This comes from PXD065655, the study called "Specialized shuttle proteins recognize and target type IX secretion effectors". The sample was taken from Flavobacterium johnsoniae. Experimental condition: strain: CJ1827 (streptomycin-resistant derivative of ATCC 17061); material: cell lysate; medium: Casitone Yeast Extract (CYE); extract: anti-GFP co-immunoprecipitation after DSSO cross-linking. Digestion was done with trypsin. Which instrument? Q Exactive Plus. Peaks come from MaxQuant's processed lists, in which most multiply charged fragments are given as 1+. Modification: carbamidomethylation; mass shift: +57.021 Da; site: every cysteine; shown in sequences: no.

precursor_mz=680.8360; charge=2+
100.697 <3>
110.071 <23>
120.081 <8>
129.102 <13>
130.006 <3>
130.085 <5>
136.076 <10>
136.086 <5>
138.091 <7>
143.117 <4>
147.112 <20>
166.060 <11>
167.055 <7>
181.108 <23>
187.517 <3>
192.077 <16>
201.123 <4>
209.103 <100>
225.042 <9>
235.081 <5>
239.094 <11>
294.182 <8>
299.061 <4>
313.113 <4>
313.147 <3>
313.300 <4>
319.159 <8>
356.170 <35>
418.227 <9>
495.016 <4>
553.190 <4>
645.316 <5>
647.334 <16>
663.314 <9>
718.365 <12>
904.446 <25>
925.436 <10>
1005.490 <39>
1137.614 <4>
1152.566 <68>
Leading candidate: AHFTWATQVGDK
Est. probability: 99%
Also possible: n/a
PTMs: none
Elemental formula: C62H89N17O18
Monoisotopic mass: 1359.6571 Da
Mass error: +0.2 ppm
Matched intensity: 75%
Backbone bonds with an ion: 9 of 11
Precursor neutral mass: 1359.657 Da
Marked peaks:
* 147.11 = y1
* 319.16 = y3
* 418.23 = y4
* 647.33 = y6
* 718.37 = y7
* 904.45 = y8
* 1005.49 = y9
* 1152.57 = y10
* 645.32 = y11 2+
* 209.10 = b2
* 356.17 = b3
* 129.10 = y1-H2O
* 130.09 = y1-NH3
* 925.44 = b8-H2O
* 181.11 = a2
* 110.07 = imm H
* 120.08 = imm F